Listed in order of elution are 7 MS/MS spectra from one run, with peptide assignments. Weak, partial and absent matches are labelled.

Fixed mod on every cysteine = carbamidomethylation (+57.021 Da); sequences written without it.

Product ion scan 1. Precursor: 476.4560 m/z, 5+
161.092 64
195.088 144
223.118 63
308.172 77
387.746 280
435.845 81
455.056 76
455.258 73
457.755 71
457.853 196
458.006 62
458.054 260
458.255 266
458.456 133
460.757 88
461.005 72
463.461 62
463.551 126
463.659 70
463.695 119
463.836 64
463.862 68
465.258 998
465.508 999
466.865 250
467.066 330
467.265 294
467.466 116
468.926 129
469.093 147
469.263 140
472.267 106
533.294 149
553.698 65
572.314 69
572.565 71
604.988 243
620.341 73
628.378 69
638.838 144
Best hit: STTTGHLIYKCGGIDKRTIEK (60%)
Fragment ions: {"161.092": "a2", "387.746": "y6++", "468.926": "y12+++", "469.263": "y12+++ isotope", "472.267": "y4-H2O", "628.378": "y5-H2O", "638.838": "y11++"}

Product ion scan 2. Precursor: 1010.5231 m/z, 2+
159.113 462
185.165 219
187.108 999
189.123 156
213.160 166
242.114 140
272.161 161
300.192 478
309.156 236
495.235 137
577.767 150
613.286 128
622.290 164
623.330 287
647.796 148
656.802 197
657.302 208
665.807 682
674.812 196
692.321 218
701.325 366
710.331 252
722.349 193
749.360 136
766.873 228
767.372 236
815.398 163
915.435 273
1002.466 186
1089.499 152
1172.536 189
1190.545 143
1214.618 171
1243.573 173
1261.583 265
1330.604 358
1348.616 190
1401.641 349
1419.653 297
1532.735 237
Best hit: SVLPPNWKYESSTASALVA (60%)
Fragment ions: {"159.113": "a2", "187.108": "b2", "189.123": "y2", "272.161": "SAL internal", "300.192": "b3", "309.156": "PPN internal", "495.235": "PPNW internal", "623.330": "PPNWK internal", "815.398": "b15-H2O++", "1214.618": "b10"}

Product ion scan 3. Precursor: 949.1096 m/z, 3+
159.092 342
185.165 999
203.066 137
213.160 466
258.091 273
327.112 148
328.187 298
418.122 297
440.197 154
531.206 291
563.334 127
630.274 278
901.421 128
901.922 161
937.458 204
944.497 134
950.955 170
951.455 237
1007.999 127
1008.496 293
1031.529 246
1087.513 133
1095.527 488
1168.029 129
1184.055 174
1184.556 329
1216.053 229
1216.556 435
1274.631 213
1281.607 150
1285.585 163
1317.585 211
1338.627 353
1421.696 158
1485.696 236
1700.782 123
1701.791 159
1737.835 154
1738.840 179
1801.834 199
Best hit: LVDSPCCIVTSQFGWSANMERIM[+15.9949]K (90%) / LVDSPCCIVTSQFGWSANM[+15.9949]ERIMK (10%)
These differ only in where the modification sits.
From protein: Heat shock protein 83 (Hsp83, P02828) | Order not fixed by the main ion series: L1-V2, P5-C6, C7-I8, S11-Q12, N18-E20, R21-K24
Fragment ions, assuming the first: {"159.092": "imm. W", "185.165": "a2", "203.066": "DS internal", "213.160": "b2", "258.091": "PC internal", "328.187": "b3", "418.122": "PCC internal", "531.206": "PCCI internal", "563.334": "y4", "630.274": "PCCIV internal", "901.421": "y15++", "901.922": "y15++ isotope", "937.458": "y7", "944.497": "y8-CH4SO", "950.955": "y16++", "951.455": "y16++ isotope", "1008.496": "y8", "1031.529": "y9-CH4SO", "1087.513": "y18++", "1095.527": "y9", "1184.055": "y20-CH4SO++", "1184.556": "y20-CH4SO++ isotope", "1216.053": "y20++", "1216.556": "y20++ isotope", "1274.631": "y11-CH4SO", "1281.607": "y10", "1338.627": "y11", "1421.696": "y12-CH4SO", "1485.696": "y12", "1700.782": "y14", "1701.791": "y14 isotope", "1737.835": "y15-CH4SO", "1738.840": "y15-CH4SO isotope", "1801.834": "y15"}

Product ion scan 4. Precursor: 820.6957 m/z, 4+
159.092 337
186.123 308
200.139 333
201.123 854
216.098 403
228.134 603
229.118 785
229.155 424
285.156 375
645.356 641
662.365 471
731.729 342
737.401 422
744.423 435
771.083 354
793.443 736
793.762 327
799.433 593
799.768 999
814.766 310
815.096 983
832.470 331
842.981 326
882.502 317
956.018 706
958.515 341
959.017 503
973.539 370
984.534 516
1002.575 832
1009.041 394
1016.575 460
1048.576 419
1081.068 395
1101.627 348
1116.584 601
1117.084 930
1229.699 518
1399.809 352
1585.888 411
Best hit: DNAKGVQAANVLLTRIAQVSEQTQVGLAEQK (60%)
Fragment ions: {"645.356": "y6", "744.423": "y7", "973.539": "y9", "984.534": "y18-H2O++", "1016.575": "b20-H2O++"}

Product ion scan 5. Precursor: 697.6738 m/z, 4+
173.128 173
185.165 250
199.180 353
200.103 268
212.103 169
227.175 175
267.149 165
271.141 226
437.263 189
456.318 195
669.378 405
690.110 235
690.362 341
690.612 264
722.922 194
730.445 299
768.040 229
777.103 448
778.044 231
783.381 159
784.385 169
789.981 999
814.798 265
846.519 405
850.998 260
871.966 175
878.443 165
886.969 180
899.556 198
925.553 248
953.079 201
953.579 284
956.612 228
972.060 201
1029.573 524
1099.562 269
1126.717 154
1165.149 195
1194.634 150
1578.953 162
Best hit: LLSGVTIAQGGVLPNIQAVLLPKKTEK (90%)
Order not fixed by the main ion series: S3-Q9, G10-V12, P14-Q17, A18-V19, P22-K27
Fragment ions: {"199.180": "a2", "227.175": "b2", "730.445": "y6", "789.981": "y14++", "846.519": "y15++", "953.079": "y18++", "953.579": "y18++ isotope", "956.612": "y8", "1126.717": "y10", "1578.953": "y14"}

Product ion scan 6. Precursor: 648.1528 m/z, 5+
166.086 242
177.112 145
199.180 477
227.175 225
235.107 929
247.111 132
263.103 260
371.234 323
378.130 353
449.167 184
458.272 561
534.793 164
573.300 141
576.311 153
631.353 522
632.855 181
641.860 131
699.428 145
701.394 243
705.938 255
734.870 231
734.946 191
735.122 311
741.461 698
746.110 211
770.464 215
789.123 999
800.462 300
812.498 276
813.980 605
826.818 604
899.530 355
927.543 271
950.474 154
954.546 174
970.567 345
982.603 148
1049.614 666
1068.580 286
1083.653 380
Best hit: DFDAVGFVKDFAAGGISAAVSKTAVAPIERVK (90%)
From protein: ADP,ATP carrier protein (sesB, Q26365) | Order not fixed by the main ion series: D1-F2, V5-A13, G14-I16, V20-K22, A24-V25, P27-K32
Fragment ions: {"235.107": "a2", "263.103": "b2", "371.234": "y6++", "378.130": "b3", "449.167": "b4", "699.428": "y13++", "734.946": "y14++", "741.461": "y6", "770.464": "y15++", "812.498": "y7", "813.980": "y16++", "927.543": "y19++", "954.546": "y20-NH3++", "982.603": "y9", "1083.653": "y10"}
Likely also present: ILENLRGGTNIITLLAVVKDPVSR (4+), giving b2 227.175, y4 458.272, y5 573.300, y6 701.394, y7 800.462, y8 899.530, y9 970.567, b10 1068.580

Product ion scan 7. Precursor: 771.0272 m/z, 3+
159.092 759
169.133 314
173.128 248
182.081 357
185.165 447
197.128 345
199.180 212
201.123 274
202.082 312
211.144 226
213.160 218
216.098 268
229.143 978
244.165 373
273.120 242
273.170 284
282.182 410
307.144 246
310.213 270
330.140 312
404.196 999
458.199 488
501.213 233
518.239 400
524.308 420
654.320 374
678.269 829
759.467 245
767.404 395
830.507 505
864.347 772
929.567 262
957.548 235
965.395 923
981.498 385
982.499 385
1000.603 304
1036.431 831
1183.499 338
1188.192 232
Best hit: NSQQPVIVDFFATWCNPCK (99%)
From protein: GEO01508p1 (Dmel\CG8993, Q9W022) | Order not fixed by the main ion series: N1-S2, P5-V6, V8-D9, C18-K19
Fragment ions: {"159.092": "imm. W", "169.133": "PV-CO internal", "185.165": "VI-CO internal", "197.128": "PV internal", "202.082": "b2", "213.160": "VI internal", "216.098": "SQ internal", "307.144": "y2", "310.213": "PVI internal", "330.140": "b3", "404.196": "y3", "458.199": "b4", "501.213": "y4-NH3", "518.239": "y4", "524.308": "PVIVD internal", "654.320": "b6", "678.269": "y5", "767.404": "b7", "864.347": "y6", "965.395": "y7", "981.498": "b9", "982.499": "b9 isotope", "1036.431": "y8", "1183.499": "y9"}

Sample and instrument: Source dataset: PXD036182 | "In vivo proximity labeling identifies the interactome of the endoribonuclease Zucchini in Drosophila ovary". Species: Drosophila melanogaster. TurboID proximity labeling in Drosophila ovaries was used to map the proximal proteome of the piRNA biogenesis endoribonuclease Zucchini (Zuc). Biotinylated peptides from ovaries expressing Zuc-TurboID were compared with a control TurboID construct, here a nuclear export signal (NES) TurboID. Proteolysis was carried out with trypsin. Spectra were acquired by HCD fragmentation; the instrument was Orbitrap Eclipse.